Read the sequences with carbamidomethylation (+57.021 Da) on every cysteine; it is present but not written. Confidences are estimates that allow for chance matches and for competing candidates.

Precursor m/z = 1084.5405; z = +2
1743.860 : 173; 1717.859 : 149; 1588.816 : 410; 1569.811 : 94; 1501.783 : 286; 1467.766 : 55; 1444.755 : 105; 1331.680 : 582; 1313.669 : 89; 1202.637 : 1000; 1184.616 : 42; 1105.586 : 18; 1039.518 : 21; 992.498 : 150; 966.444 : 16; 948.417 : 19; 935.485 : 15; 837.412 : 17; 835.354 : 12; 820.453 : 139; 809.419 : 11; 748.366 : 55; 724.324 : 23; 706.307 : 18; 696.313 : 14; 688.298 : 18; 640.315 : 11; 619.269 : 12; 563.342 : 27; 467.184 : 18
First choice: LSSYESGIEPIGDAWLQFR
Assignment confidence: confident
Alternatives: none in contention
Modified residues: none
Molecular formula: C99H146N24O31
Calculated monoisotopic mass: 2167.0586 Da
Explained intensity: 85%
Backbone bonds with an ion: 10 of 18
Taxon: Arabidopsis thaliana
Residues the ladder does not order: L1-Y4, A14-R19
Interpreted peaks: 820.45 is y6, 935.49 is y7, 992.50 is y8, 1105.59 is y9, 1202.64 is y10, 1331.68 is y11, 1444.76 is y12, 1501.78 is y13, 1588.82 is y14, 1717.86 is y15, 724.32 is b7, 837.41 is b8, 966.44 is b9, 1184.62 is y10-18, 1313.67 is y11-18, 706.31 is b7-18, 640.32 is int(PIGDAW)

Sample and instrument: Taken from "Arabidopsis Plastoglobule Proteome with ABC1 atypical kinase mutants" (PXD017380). The sample was sourced from Arabidopsis thaliana. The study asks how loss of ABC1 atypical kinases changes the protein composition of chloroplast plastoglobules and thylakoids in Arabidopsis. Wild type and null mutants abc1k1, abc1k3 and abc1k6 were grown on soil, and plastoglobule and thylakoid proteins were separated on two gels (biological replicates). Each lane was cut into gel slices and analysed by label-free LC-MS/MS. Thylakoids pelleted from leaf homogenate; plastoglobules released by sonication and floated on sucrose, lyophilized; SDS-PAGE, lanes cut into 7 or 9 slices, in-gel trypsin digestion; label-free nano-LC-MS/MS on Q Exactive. The proteins underwent trypsin digestion. Mass spectrometer used: Q Exactive.